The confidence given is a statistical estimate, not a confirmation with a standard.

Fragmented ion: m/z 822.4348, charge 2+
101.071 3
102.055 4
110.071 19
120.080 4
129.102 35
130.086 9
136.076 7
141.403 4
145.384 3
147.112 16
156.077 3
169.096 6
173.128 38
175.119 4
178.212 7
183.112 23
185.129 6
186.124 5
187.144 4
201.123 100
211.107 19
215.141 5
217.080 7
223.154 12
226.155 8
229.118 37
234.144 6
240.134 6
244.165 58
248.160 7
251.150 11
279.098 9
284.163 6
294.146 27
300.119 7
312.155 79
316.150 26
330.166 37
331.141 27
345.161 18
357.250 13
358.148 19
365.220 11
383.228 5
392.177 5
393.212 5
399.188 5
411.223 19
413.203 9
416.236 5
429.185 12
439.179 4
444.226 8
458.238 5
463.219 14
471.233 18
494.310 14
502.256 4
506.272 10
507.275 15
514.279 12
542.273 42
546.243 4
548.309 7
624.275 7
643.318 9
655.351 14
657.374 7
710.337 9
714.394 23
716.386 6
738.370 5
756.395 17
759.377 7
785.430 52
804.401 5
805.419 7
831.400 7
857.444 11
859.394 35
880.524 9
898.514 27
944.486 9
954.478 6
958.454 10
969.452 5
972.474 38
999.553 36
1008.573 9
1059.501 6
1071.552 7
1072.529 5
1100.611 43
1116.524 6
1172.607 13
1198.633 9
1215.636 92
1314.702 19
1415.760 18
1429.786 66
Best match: EVTVDTTLAGYHLPK 0.99
Elemental formula: C74H118N18O24
Cleavages seen: 13 of 14
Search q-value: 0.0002
Neutral mass: 1642.855 Da
Order not shown by the fragments: E1-V2
Peak assignments: a2 201.123; y11 1215.636; b3-H2O 312.155; y2 244.165; y7 785.430; y10 1100.611; b3 330.166; b2 229.118; y9 999.553; y1-H2O 129.102; y8 898.514; TVD internal 316.150; y6 714.394; b2-H2O 211.107; b4-H2O 411.223; GYH internal 358.148; immonium H 110.071; y12 1314.702; y13 1415.760; GYHL internal 471.233; y1 147.112; y4 494.310; y3 357.250; HL-CO internal 223.154; AGYH internal 429.185; HL internal 251.150; y1-NH3 130.086; y2-H2O 226.155; DT internal 217.080; immonium Y 136.076; y5 657.374; LA internal 185.129; TL internal 215.141; TL-CO internal 187.144; a1 102.055

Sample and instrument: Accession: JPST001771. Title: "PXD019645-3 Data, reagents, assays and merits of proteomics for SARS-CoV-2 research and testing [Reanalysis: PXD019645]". Proteolysis was carried out with trypsin. Spectrometer: Orbitrap Fusion Lumos.